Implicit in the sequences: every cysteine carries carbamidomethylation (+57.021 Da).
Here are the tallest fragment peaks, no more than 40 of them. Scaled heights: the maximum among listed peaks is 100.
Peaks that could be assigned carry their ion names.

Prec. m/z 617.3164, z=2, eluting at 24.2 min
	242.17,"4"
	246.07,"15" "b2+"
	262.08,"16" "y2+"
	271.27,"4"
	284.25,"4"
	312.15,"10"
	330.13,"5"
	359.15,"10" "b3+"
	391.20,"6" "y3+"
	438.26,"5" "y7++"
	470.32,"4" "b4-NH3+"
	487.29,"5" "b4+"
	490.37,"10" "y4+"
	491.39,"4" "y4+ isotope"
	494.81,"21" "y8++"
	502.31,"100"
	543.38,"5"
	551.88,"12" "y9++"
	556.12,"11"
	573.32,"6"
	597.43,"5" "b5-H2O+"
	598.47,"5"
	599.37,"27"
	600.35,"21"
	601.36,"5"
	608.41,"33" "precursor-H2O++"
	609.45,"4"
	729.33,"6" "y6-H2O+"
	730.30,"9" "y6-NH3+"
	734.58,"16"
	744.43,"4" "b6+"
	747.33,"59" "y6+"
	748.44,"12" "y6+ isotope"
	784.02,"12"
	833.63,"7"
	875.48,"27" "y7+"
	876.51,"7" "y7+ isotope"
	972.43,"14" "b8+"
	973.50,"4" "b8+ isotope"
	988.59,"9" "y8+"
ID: MNLKQEVESR
Reliability: high
Also possible: none in contention
Modified residues: none | Molecular formula: C50H88N16O18S | Share of listed intensity explained: 55% | Backbone bonds with an ion: 7 of 9 | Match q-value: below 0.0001 | Protein match: Peptide chain release factor 3 (prfC, A6QFN0) | Location: 1-10

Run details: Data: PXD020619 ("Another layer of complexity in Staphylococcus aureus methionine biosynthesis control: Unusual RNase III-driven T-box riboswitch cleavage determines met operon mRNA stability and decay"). This sample is of Staphylococcus aureus subsp. aureus str. Newman origin. Recorded for this sample: strain: Newman; material: cells; medium: chemically defined medium without methionine; treatment: methionine addition after methionine deprivation; dose: 10 mM methionine; time: 240 min after methionine addition; method: Orbitrap Elite, label-free. enzyme=trypsin. Ions fragmented via CID. Expect fragment mass errors of up to 0.5 m/z.